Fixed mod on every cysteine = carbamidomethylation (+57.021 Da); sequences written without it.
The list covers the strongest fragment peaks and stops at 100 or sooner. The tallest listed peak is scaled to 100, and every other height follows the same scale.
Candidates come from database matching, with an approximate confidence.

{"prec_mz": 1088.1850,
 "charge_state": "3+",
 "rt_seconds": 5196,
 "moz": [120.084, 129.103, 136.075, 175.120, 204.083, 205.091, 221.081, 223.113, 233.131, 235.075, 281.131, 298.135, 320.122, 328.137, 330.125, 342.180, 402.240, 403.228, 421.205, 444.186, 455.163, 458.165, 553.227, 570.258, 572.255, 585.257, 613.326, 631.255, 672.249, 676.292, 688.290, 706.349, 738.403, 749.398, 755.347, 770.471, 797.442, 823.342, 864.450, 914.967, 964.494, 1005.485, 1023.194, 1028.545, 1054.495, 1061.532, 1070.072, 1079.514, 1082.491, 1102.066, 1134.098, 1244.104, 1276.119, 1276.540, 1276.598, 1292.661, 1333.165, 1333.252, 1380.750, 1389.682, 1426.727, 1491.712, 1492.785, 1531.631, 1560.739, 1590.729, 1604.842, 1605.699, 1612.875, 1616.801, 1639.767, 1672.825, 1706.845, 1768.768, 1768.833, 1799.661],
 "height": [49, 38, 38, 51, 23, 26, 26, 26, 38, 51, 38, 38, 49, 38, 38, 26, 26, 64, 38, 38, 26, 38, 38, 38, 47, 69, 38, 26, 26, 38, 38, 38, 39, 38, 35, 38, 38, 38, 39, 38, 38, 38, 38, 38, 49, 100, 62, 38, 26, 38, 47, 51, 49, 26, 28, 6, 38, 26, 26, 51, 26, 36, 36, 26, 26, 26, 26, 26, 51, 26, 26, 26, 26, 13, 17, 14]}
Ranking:
#1 YSSM[+15.9949]LNGYQM[+15.9949]QVTGLEQQLGQLRSDLDR	0.90
Modified residues: oxidation on M4 and oxidation on M10; Molecular formula: C136H220N40O49S2; Intensity explained: 19%; Cleavages seen: 9 of 27; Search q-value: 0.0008; Measured neutral mass: 3261.533 Da; Order not fixed by the main ion series: Y1-M4, G7-Q9, Q11-V12, G14-D25, L26-D27
Assignments: y3 = 403.228; y1 = 175.120; y24^2+ = 1389.682; b3-18 = 320.122; y22^2+ = 1276.119; y15^2+ = 864.450; imm. Y = 136.075; y16^2+ = 914.967; y18^2+ = 1028.545; y19^2+ = 1102.066; y23^2+ = 1333.165; p-17^3+ = 1082.491

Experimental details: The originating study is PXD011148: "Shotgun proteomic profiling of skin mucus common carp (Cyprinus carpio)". The sample was prepared from Cyprinus carpio. Sample details: material: skin mucus; treatment: Ichthyophthirius multifiliis exposure by cohabitation; time: 1 day post-exposure; group: exposed 1 day. Digest: trypsin. The instrument was TripleTOF 5600.